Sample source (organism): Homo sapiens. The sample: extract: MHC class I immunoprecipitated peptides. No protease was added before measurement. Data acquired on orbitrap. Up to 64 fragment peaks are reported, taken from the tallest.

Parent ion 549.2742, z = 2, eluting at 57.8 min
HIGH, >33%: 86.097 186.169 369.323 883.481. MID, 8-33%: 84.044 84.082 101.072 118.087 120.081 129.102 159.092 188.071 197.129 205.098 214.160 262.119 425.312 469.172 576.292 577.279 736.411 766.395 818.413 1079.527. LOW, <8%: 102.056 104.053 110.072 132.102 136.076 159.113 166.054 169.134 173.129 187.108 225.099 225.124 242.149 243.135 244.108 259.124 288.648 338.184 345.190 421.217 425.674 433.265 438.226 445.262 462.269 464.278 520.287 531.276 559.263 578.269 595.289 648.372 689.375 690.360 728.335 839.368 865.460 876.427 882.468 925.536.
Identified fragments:
205.098 → y_1
262.119 → y_2
728.335 → y_6
242.149 → b_2
244.108 → y_2-18
839.368 → y_7-17
225.124 → b_2-17
576.292 → b_5-18
577.279 → b_5-17
288.648 → b_5-18^2
689.375 → b_6-18
690.360 → b_6-17
345.190 → b_6-18^2
818.413 → b_7-18
876.427 → b_8-17
438.226 → b_8-18^2
101.072 → a_1
338.184 → internal-SHI
84.044 → immonium E-18
86.097 → immonium L/I
102.056 → immonium E
110.072 → immonium H
159.092 → immonium W
Peptide: QLQSHIEGW
P(correct): 0.99
Mass error: +3.4 ppm
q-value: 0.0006
Species: Homo sapiens
Observed mass: 1096.534 Da
Residues the ladder does not order: Q1-L2, S4-E7